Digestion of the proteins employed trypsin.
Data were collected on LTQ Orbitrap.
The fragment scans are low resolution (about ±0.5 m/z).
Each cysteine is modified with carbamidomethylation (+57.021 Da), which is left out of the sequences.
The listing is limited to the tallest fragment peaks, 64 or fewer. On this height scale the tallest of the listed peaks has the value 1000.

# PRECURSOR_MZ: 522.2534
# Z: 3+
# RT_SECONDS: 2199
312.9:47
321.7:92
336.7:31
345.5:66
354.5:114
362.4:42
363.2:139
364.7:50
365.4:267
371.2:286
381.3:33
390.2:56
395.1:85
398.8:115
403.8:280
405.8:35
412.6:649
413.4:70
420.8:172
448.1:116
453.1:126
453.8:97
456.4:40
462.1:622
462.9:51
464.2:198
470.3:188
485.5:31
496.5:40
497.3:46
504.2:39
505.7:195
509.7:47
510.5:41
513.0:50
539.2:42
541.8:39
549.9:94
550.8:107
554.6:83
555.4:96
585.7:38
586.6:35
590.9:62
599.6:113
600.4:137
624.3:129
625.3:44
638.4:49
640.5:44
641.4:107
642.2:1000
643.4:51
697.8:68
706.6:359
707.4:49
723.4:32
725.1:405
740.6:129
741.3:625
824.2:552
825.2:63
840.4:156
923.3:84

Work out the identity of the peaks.
y5²⁺ = 321.7, b7²⁺ = 363.2, y6²⁺ = 371.2, y3 = 395.1, b8-H2O²⁺ = 403.8, b8²⁺ = 412.6, y7²⁺ = 420.8, b9²⁺ = 462.1, b10²⁺ = 505.7, b5 = 539.2, b11²⁺ = 585.7, y5 = 642.2, y5 13C = 643.4, b13²⁺ = 706.6, y6-H2O = 723.4, b7 or y13²⁺ = 725.1, y6 = 741.3, b8 = 824.2, b8 13C = 825.2, y7 = 840.4, b9 = 923.3

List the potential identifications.
DAHSQGEVVSCLEK[Label:13C(6)] (99%)

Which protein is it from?
Golgi apparatus protein 1 (Glg1, Q61543), residues 255 to 268.

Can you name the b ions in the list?
b5, b7, b8, b9, b10, b11 and b13.

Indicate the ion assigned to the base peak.
m/z 642.2 is assigned as y5, that is, the last 5 residues (SCLEK), charge 1+.